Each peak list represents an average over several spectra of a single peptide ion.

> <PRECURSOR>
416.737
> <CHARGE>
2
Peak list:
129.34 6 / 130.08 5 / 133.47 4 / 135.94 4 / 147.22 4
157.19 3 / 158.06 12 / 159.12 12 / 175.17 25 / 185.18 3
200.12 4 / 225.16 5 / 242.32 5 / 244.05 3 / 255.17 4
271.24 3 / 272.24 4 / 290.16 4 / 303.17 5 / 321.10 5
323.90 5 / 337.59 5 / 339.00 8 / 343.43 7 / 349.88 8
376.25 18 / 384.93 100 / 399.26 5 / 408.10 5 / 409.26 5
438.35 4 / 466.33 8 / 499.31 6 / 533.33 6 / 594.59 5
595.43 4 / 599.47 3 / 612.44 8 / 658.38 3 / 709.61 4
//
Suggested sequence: IVYQGPR
Certainty: medium
Other contenders: n/a
Peak labels: 135.94 is Imm-Y, 157.19 is y1-H2O, 158.06 is y1-NH3, 175.17 is y1, 185.18 is a2, 255.17 is y2-NH3, 272.24 is y2, 376.25 is b3, 658.38 is b6

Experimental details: This sample is of Zea mays origin. These are HCD spectra. Fragment masses are of low resolution, good to about 0.5 m/z.